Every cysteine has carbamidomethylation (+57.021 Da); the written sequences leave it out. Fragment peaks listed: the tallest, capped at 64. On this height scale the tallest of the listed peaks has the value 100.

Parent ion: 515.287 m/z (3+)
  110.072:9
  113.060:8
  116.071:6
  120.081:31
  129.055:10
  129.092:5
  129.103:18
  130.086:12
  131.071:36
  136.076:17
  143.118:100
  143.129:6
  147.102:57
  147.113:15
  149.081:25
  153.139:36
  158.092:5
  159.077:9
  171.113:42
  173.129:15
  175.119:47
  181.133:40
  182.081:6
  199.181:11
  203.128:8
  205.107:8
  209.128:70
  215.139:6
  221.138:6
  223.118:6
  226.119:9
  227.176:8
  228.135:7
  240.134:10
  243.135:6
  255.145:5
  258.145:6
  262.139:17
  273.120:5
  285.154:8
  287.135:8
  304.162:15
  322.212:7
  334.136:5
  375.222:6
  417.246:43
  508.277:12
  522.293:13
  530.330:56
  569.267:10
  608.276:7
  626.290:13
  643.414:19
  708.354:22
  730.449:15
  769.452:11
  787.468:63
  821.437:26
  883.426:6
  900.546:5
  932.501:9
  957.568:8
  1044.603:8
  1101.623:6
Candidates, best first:
1. AVGGGTGSGLGSLLLER 0.99
Modified residues: none
Elemental formula: C65H114N20O23
Monoisotopic mass: 1542.8366 Da
Explained intensity: 55%
Bond coverage: 14 of 16
Termini: one end was not made by the enzyme
Residues the ladder does not order: A1-V2, G5-T6
Annotated peaks: [(143.12, "a2"), (158.09, "y1-NH3"), (159.08, "internal GT"), (171.11, "b2"), (175.12, "y1"), (199.18, "internal LL-CO"), (209.13, "y3++"), (215.14, "internal LE-CO"), (227.18, "internal LL"), (228.14, "b3"), (240.13, "internal SGL-H2O"), (243.14, "internal LE"), (258.15, "internal SGL"), (273.12, "internal GGGT"), (285.15, "b4"), (287.14, "y2-NH3"), (304.16, "y2"), (322.21, "y5++"), (417.25, "y3"), (530.33, "y4"), (569.27, "b8-H2O"), (626.29, "b9-H2O"), (643.41, "y5"), (730.45, "y6"), (769.45, "y7-H2O"), (787.47, "y7"), (883.43, "b12-H2O"), (900.55, "y8"), (957.57, "y9"), (1044.60, "y10"), (1101.62, "y11")]

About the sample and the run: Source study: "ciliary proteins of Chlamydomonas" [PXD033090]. The biological source of the sample is Chlamydomonas reinhardtii. The study asks how different transition zone proteins control the protein composition of cilia in Chlamydomonas reinhardtii. Cilia were isolated from wild type and three transition zone mutants (tctn1, cep290, nphp4) and profiled by label-free proteomics. Sample conditions: strain: 21gr (CC-1690, mt+); genotype: wild type; material: cilia. Digestion: trypsin. Spectra from Q Exactive HF, fragmentation method HCD.